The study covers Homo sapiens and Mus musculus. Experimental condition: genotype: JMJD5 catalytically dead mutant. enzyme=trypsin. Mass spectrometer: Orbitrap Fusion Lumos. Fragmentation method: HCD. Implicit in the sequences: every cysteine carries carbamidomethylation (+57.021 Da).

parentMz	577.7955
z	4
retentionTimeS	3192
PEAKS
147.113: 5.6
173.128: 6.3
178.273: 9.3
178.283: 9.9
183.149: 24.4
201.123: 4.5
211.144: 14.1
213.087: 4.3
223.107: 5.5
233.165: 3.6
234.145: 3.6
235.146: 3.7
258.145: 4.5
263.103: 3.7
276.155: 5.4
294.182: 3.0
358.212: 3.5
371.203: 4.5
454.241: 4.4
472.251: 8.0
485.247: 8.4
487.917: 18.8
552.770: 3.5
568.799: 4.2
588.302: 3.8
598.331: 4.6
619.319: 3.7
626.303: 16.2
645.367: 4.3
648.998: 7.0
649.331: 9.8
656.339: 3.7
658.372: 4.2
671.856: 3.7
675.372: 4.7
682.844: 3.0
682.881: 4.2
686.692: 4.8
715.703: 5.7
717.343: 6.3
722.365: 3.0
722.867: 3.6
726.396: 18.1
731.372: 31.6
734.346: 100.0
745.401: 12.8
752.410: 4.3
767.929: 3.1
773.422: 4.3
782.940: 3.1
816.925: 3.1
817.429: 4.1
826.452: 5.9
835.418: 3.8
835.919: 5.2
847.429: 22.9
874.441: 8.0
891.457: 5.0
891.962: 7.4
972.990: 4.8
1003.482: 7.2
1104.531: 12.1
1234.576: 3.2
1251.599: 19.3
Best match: ERSVFDIPIFTEEFLNHSK (confident)
Molecular formula: C106H158N26O32
Monoisotopic mass: 2307.1535 Da
Precursor error: -0.3 ppm
Matched intensity: 66%
Matched peaks: 147.113 is y1, 183.149 is internal IP-CO, 211.144 is internal IP, 234.145 is y2, 263.103 is internal FD, 358.212 is internal PIF, 371.203 is y3, 454.241 is b4-H2O, 472.251 is b4, 485.247 is y4, 487.917 is y12+++, 552.770 is y9++, 588.302 is internal PIFTE, 598.331 is y5, 619.319 is b5, 626.303 is y10++, 682.844 is y11++, 717.343 is internal PIFTEE, 722.365 is y12-H2O++, 722.867 is y12-H2O++ 13C, 731.372 is y12++, 734.346 is b6, 745.401 is y6, 847.429 is b7, 874.441 is y7, 1003.482 is y8, 1104.531 is y9, 1234.576 is y10-NH3, 1251.599 is y10